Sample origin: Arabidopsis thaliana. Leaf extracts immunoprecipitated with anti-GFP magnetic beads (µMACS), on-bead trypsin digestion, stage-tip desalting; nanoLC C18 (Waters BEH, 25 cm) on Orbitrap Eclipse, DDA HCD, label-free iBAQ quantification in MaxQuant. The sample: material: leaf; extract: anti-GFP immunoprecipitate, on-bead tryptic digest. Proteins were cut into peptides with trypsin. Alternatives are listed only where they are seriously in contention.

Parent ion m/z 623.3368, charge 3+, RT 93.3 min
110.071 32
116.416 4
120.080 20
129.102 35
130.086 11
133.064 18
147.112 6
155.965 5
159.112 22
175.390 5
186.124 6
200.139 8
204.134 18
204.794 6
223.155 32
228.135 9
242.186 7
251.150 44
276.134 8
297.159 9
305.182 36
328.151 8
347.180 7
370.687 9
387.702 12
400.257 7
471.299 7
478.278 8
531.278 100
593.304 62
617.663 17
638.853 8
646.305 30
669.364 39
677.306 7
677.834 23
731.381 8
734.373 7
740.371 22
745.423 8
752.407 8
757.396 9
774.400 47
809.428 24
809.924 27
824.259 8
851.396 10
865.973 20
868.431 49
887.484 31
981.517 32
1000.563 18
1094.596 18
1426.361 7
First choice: HLNLDFQLIKDPETGK
ID confidence: 99%
Mods: none; Molecular formula: C84H134N22O26; Theoretical neutral mass: 1866.9840 Da; Precursor error: +2.5 ppm; Bonds covered: 14 of 15; Residues the ladder does not order: P12-E13
Identified fragments: 110.071 imm H, 120.080 imm F, 129.102 y1-H2O, 130.086 y1-NH3, 147.112 y1, 186.124 y2-H2O, 200.139 int LN-CO, 204.134 y2, 223.155 a2, 228.135 int LN, 242.186 int IK, 251.150 b2, 276.134 int FQ, 297.159 b5^2, 305.182 y3, 328.151 int PET, 347.180 b3-H2O, 370.687 b6^2, 387.702 y7^2, 478.278 b4, 531.278 y5, 593.304 b5, 617.663 parent-NH3^3, 646.305 y6, 669.364 b11^2, 740.371 b6, 752.407 y13^2, 774.400 y7, 809.428 y14^2, 809.924 y14^2 iso1, 865.973 y15^2, 868.431 b7, 887.484 y8, 981.517 b8, 1000.563 y9, 1094.596 b9